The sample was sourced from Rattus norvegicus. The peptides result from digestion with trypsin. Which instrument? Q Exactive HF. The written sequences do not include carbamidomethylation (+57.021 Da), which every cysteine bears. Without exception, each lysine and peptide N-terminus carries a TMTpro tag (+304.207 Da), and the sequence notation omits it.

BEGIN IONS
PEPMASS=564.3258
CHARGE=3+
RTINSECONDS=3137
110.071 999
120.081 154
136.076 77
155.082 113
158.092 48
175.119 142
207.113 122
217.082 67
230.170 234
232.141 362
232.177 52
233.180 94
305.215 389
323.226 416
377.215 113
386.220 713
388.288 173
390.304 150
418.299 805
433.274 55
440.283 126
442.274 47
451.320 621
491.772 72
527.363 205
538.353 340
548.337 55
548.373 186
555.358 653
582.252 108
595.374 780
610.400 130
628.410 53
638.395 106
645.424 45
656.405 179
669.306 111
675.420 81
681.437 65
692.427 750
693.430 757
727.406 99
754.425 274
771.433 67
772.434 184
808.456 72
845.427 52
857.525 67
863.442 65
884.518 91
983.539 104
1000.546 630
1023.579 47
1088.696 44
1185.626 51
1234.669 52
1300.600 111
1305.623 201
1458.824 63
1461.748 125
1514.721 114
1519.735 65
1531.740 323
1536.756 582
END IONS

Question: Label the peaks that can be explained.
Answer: 451.320: y1, 538.353: y2, 595.374: y3, 692.427: y4, 418.299: b1, 555.358: b2, 656.405: b3, 771.433: b4, 386.220: b4++, 884.518: b5, 638.395: b3-H2O, 377.215: b4-H2O++, 390.304: a1, 527.363: a2, 628.410: a3, 155.082: internal-PG, 217.082: internal-TD, 110.071: imm H, 305.215: intact tag

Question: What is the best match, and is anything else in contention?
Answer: LHTDLDPGSK
Estimated probability: 99%
Competing matches: -

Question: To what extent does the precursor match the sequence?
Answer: Theoretical m/z = 564.3255, thus error = +0.5 ppm.